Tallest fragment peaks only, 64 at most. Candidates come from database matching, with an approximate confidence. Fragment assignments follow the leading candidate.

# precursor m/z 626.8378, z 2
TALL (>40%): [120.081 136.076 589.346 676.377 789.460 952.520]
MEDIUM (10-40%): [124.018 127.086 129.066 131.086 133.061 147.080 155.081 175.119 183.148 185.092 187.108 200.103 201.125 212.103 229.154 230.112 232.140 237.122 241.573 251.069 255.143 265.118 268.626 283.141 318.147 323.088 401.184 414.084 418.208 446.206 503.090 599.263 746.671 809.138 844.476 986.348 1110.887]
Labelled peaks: 175.12: y1, 232.14: y2, 589.35: y5, 676.38: y6, 789.46: y7, 952.52: y8, 129.07: b2, 200.10: b3, 283.14: b4-18, 446.21: b5-18, 185.09: int SP, 201.13: int LS, 212.10: int GAT-18, 230.11: int GAT, 237.12: int TY-28, 265.12: int TY, 120.08: imm F, 136.08: imm Y
Assignment: AGATYLSPFIGR (0.99)
Formula: C58H89N15O16
Calculated mass: 1251.6612 Da
Share of listed intensity explained: 60%
Cleavages seen: 8 of 11
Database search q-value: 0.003
Neutral mass: 1251.661 Da

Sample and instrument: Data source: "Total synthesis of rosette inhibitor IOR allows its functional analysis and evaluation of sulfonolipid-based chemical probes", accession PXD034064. The sample was digested using trypsin.